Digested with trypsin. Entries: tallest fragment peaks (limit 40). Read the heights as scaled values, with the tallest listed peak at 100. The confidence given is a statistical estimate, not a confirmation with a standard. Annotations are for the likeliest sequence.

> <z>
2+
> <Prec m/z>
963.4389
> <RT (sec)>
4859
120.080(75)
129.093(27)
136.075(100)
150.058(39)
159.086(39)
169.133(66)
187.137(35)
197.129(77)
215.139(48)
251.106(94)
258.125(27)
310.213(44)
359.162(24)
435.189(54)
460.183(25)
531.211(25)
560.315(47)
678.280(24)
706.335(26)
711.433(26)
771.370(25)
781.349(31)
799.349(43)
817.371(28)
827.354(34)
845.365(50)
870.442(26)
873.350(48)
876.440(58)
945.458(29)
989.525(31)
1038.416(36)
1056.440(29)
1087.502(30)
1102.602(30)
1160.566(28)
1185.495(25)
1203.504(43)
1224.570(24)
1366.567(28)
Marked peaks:
150.058  y1 +M
251.106  y2 +T
560.315  y5 +PVL
870.442  y7 +FY
678.280  b7
1056.440  b10 +YQS
1203.504  b11 +F
1366.567  b12 +Y
460.183  b5-H2O
531.211  b6-H2O
1038.416  b10-H2O
1185.495  b11-H2O
310.213  int(PVL)
435.189  int(AAEY)
120.080  immonium F
136.075  immonium Y
Candidates, best first: {"FGDSAAEYQSFYPVLTM": "90%"}
Chemical formula: C89H124N18O28S
Theoretical neutral mass: 1924.8553 Da
Precursor error: +4.1 ppm
Intensity explained: 45%
Precursor neutral mass: 1924.863 Da
Order not fixed by the main ion series: F1-E7, Y8-S10, P13-L15